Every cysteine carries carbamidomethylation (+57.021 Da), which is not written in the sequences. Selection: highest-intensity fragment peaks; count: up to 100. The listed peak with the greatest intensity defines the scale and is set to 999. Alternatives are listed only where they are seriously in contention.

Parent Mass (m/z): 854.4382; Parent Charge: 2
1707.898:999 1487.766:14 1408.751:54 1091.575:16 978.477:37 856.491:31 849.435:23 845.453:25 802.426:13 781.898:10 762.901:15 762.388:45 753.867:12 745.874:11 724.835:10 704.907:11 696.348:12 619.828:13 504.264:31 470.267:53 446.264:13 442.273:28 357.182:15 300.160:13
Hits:
  LADGLFLESCREVAK, confident, 99%
PTMs: only the fixed ones
Chemical formula: C74H122N20O24S
Bond coverage: 10 of 14
Fragment annotation: 1707.898 = precursor, 1408.751 = y12, 470.267 = b5, 762.388 = y6, 978.477 = y8, 442.273 = a5, 845.453 = precursor-H2O^2+, 849.435 = y7, 1091.575 = y9, 357.182 = b4, 300.160 = b3, 619.828 = y10^2+, 446.264 = y4, 753.867 = y13-NH3^2+, 696.348 = b12^2+, 745.874 = b13^2+

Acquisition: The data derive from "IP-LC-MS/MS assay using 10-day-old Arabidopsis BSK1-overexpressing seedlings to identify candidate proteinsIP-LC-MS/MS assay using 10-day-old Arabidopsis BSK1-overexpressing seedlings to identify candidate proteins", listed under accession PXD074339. The sample was prepared from Arabidopsis thaliana. Recorded for this sample: material: seedlings; time: 10 days; extract: anti-GFP immunoprecipitation. Digestion enzyme: trypsin. Spectra from timsTOF Pro, fragmentation method CID.